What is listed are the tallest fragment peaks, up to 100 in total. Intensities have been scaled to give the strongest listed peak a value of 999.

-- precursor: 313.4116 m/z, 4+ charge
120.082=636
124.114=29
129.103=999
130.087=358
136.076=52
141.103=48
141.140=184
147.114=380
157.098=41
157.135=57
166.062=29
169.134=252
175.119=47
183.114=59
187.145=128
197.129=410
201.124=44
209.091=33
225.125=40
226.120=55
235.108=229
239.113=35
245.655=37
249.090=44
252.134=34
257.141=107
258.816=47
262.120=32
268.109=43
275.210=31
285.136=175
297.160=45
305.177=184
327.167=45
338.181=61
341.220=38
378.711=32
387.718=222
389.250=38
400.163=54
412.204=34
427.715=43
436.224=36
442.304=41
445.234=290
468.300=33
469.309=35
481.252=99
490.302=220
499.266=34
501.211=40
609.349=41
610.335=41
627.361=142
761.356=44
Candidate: M(ox)TLDFHTNKK
Chance of being right: 99%
Modifications: oxidation on M1
Formula: C54H87N15O17S
Calculated monoisotopic mass: 1249.6125 Da
Error: +3.8 ppm
Matched intensity: 65%
Cleavages seen: 8 of 9
Matched peaks: 147.114 = y1, 275.210 = y2, 389.250 = y3, 490.302 = y4, 245.655 = y4++, 627.361 = y5, 387.718 = y6++, 258.816 = y6+++, 445.234 = y7++, 297.160 = y7+++, 249.090 = b2, 129.103 = y1-H2O, 130.087 = y1-NH3, 609.349 = y5-H2O, 610.335 = y5-NH3, 305.177 = y5-H2O++, 378.711 = y6-H2O++, 436.224 = y7-H2O++, 257.141 = FH-CO internal, 285.136 = FH internal, 400.163 = DFH internal, 481.252 = HTNK internal, 501.211 = DFHT internal, 120.082 = imm. F

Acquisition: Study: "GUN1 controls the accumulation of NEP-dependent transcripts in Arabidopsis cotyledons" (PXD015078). Biological source: Arabidopsis thaliana. The sample: strain: Col-0; genotype: wild type; material: seedlings (cotyledons); treatment: lincomycin; time: 6 days after sowing; extract: soluble protein fraction. The peptides result from digestion with trypsin. MS used: Q Exactive.